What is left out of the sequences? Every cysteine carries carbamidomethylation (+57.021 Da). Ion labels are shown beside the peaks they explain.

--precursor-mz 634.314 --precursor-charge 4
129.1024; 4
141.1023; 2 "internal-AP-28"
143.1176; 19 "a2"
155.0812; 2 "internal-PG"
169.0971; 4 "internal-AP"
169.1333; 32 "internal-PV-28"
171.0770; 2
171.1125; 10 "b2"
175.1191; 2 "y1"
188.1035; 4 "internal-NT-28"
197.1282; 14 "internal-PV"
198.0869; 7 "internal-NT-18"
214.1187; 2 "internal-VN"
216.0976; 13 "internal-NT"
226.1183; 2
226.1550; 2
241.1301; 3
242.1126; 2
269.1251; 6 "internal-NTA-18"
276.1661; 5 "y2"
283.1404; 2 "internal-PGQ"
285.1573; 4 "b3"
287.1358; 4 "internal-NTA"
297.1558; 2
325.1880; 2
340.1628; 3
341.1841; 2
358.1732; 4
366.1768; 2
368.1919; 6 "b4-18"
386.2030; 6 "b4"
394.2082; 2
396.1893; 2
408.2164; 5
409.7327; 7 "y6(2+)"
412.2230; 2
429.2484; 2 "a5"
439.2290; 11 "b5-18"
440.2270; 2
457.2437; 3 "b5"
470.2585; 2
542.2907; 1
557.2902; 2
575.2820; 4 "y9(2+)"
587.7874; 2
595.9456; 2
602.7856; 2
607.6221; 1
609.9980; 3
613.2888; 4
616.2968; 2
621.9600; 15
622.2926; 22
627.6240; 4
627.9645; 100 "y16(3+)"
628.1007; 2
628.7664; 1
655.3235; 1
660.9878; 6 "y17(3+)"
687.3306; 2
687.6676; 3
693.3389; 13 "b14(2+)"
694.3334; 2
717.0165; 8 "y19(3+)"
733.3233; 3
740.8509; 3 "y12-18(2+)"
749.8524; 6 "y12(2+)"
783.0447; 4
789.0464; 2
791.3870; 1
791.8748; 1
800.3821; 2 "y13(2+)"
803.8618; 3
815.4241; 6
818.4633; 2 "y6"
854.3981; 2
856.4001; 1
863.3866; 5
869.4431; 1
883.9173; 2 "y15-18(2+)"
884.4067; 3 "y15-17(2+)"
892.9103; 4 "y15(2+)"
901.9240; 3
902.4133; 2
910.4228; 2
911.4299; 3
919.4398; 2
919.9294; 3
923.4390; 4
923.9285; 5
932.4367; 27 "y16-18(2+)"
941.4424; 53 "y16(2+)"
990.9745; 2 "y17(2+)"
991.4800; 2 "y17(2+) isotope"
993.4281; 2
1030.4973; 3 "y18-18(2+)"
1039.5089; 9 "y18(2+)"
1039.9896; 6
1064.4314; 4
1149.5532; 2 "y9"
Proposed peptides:
#1 AVNTAPVPGQTPHDESDRRTETR: confident
Calculated monoisotopic mass: 2533.2269 Da
Protein: Synaptotagmin-7 (Syt7, Q9R0N7)
Location: 79-101
Observed mass: 2533.227 Da
Order not fixed by the main ion series: A1-V2, G9-Q10, P12-D14, E15-D17, R18-E21

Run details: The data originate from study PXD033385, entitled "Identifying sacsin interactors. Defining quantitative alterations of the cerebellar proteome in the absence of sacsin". Organisms in this study: Homo sapiens and Mus musculus. Conditions of this sample: strain: C57BL/6; material: cerebellum; genotype: wild type; extract: whole tissue lysate (8 M urea); method: Orbitrap Exploris 480. Digested with trypsin. The method of fragmentation was HCD.